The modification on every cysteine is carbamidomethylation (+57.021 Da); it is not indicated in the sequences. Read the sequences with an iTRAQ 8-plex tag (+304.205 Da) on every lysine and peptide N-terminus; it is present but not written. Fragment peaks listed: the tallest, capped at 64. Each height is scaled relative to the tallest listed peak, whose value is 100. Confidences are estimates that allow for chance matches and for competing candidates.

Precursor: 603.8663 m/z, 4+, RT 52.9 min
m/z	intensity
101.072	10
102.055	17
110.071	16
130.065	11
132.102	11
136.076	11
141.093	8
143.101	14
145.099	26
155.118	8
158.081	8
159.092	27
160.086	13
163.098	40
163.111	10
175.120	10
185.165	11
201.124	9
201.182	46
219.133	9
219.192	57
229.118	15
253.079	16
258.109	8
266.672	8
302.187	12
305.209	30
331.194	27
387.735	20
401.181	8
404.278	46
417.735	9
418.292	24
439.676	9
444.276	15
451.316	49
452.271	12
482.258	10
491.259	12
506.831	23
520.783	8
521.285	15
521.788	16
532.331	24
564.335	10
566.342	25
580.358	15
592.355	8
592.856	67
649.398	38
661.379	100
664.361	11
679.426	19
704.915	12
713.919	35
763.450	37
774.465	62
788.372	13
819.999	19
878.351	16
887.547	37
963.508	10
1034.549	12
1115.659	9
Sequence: VQEILVEIGDKEK
Assignment confidence: 0.99
Calculated mass: 2411.4404 Da | Precursor error: -1.8 ppm | Intensity explained: 47% | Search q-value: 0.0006 | Protein: Putative ufm1-specific protease 1-like (C7M84_010614, A0A423T3Z7) | Location: 87-99 | Observed mass: 2411.436 Da
Assigned peaks:
101.072	Imm-Q
102.055	Imm-E
201.124	internal VE-CO
229.118	internal VE
258.109	internal QE
305.209	cleaved tag
404.278	b1
451.316	y1
506.831	y3++
580.358	y2
592.856	y5++
649.398	y6++
661.379	b3
704.915	y7-H2O++
713.919	y7++
763.450	y8++
774.465	b4
819.999	y9++
887.547	b5
1115.659	b7

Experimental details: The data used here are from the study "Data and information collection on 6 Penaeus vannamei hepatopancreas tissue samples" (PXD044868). Derived from Penaeus vannamei. Sample conditions: material: hepatopancreas; treatment: white spot syndrome virus infection; time: 12 h post infection. Digested with trypsin. These spectra were measured on Q Exactive HF.